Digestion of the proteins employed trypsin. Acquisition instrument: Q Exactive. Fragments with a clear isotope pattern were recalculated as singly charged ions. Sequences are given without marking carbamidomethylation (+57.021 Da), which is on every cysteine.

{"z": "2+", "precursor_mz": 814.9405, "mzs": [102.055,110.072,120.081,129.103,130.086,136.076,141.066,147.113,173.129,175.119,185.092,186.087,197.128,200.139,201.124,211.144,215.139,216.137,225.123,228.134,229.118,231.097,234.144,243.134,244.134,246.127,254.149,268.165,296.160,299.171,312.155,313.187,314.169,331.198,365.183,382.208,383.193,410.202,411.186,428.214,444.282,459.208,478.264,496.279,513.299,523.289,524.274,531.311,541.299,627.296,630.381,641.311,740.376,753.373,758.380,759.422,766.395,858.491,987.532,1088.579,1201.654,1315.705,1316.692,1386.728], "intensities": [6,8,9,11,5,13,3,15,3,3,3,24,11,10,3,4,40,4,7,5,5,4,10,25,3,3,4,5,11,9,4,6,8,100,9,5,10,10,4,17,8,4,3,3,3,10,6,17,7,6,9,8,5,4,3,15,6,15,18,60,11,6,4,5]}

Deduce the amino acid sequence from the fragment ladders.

From precursor m/z 814.9405 and charge 2+, the neutral mass comes to 1627.866 Da.

The y-ion series, read from the C-terminus, with a start of 19.018 (water plus a proton):
y1 147.113: +128.095 = K
y2 234.144: +87.031 = S
y3 331.198: +97.054 = P
y4 444.282: +113.084 = L/I
y5 531.311: +87.029 = S
y6 630.381: +99.070 = V
y7 759.422: +129.041 = E
y8 858.491: +99.069 = V
y9 987.532: +129.041 = E
y10 1088.579: +101.047 = T
y11 1201.654: +113.075 = L/I
y12 1315.705: +114.051 = N
y13 1386.728: +71.023 = A
From the final y ion to the whole peptide (MH+): 242.15 = a gap that fits E + L/I, or K + N (order open)

In the b series, reading runs from the N-terminus and begins at a proton (1.007):
b2 243.134: +242.127 = a gap that fits E + L/I, or K + N (order open)
b3 314.169: +71.035 = A
b4 428.214: +114.045 = N
b5 541.299: +113.085 = L/I

From these steps alone: <242.127>ANLTEVEVSLPSK. Mass does not tell L from I, so L stands for either.

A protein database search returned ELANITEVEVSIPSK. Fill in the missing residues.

242.127 = EL (calculated 242.127)
Total: 1627.867 Da calculated, 1627.866 Da from the precursor.

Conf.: 99%
Annotation: 147.113: y1; 234.144: y2; 331.198: y3; 444.282: y4; 531.311: y5; 630.381: y6; 759.422: y7; 858.491: y8; 987.532: y9; 1088.579: y10; 1201.654: y11; 1315.705: y12; 1386.728: y13; 243.134: b2; 314.169: b3; 428.214: b4; 541.299: b5; 129.103: y1-H2O; 130.086: y1-NH3; 216.137: y2-H2O; 313.187: y3-H2O; 513.299: y5-H2O; 225.123: b2-H2O; 296.160: b3-H2O; 410.202: b4-H2O; 411.186: b4-NH3; 523.289: b5-H2O; 524.274: b5-NH3; 753.373: b7-H2O; 102.055: a1; 215.139: a2; 173.129: SI-CO internal; 185.092: PS internal; 186.087: AN internal; 200.139: NI-CO internal; 201.124: SI internal; 211.144: IP internal; 228.134: NI internal; 229.118: EV internal; 231.097: TE internal; 299.171: LAN internal; 459.208: TEVE internal